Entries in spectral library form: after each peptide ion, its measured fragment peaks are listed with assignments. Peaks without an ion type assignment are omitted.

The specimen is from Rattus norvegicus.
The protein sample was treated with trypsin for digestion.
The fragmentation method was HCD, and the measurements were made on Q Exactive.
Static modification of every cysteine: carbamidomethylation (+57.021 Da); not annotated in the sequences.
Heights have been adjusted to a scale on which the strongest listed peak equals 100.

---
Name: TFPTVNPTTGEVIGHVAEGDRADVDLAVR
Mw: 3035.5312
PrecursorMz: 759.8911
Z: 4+
mass: [171.113,173.129,175.119,181.097,186.123,199.108,201.124,212.103,214.119,221.129,249.123,280.166,298.176,315.167,412.219,458.308,486.216,593.810,672.412,693.360,693.852,697.862,698.112,698.361,743.385,793.075,811.916,831.092,840.427,896.969,930.147,946.499,1011.020,1039.533,1140.589,1189.115,1246.120]
intensity: [21,8,10,25,5,32,9,7,6,100,18,23,11,5,33,24,6,6,9,6,18,27,39,34,11,41,11,15,33,22,12,13,5,26,7,33,10]
annotation: ["internal IG","internal TV-CO","y1","internal PT-H2O","internal VN-CO","internal PT","internal TV","internal NP","internal VN","a2","b2","internal PTV-H2O","internal PTV","internal TVN","internal PTVN","y4","internal PTTGE","y11^2","y6","y20^3","y13^2","y27^4","y27^4 isotope","y27^4 2nd isotope","y14^2","y23^3","y15^2","y24^3","y16^2","y17^2","y27^3","y18^2","y19^2","y20^2","y22^2","y23^2","y24^2"]
Chance of being right: 99%

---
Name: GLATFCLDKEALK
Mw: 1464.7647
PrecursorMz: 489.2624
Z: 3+
mass: [143.118,145.098,147.113,155.081,171.113,173.092,260.198,308.105,331.236,442.263,562.294,588.370,639.337,648.340,703.394,816.481,958.504,976.516,1123.578]
intensity: [100,6,25,4,30,11,7,6,6,6,6,7,6,5,9,14,4,18,7]
annotation: ["a2","internal AT-CO","y1","internal AT-H2O","b2","internal AT","y2","internal FC","y3","y4-H2O","y9^2","y5","y11-H2O^2","y11^2","y6","y7","y8-H2O","y8","y9"]
Chance of being right: 99%

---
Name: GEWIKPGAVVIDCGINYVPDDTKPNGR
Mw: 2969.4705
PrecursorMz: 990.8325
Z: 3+
mass: [159.091,175.119,242.187,278.114,325.187,355.137,373.150,424.256,443.235,458.241,486.237,500.246,537.337,672.381,787.403,844.409,938.500,999.485,1037.574,1098.559,1150.670,1261.605,1375.668]
intensity: [31,4,4,4,5,4,42,3,25,4,9,6,6,19,8,4,5,100,10,17,8,13,16]
annotation: ["immonium W","y1","internal IK","internal NY","internal PGAV","b3-H2O","b3","internal PGAVV","y4","a4","b4","y9^2","internal PGAVVI","y6","y7","y15-H2O^2","b9","y9","b10","y10","b11","y11","y12"]
Chance of being right: 99%

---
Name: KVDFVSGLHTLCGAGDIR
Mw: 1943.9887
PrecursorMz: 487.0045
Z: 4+
mass: [175.119,211.145,228.171,271.177,288.203,343.198,395.205,403.231,460.251,462.271,490.263,531.289,533.787,542.792,588.309,599.323,670.337,679.343,748.334,846.466,861.429,962.466]
intensity: [17,5,4,4,100,9,4,7,36,8,26,8,4,4,20,4,4,4,6,5,4,8]
annotation: ["y1","b2-NH3","b2","y2-NH3","y2","b3","internal SGLH","y3","y4","a4","b4","y5","b10-H2O^2","b10^2","y6","b11^2","b12-H2O^2","b12^2","y7","b8","y8","y9"]
Chance of being right: 99%

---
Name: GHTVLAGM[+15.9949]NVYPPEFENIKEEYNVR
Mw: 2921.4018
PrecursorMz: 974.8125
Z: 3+
mass: [167.093,175.119,195.089,214.118,278.124,296.136,377.190,395.202,508.292,579.330,600.266,882.437,897.429,937.472,996.497,1095.566,1159.548,1164.617,1666.802,1763.875]
intensity: [13,30,45,15,19,44,20,25,22,15,17,37,21,29,28,16,49,14,84,100]
annotation: ["a2","y1","b2","internal NV","b3-H2O","b3","b4-H2O","b4","b5","b6","internal PPEFE","y14^2","b9","y7","b10","b11-CH4SO","b11","y9","y13","y14"]
Chance of being right: 99%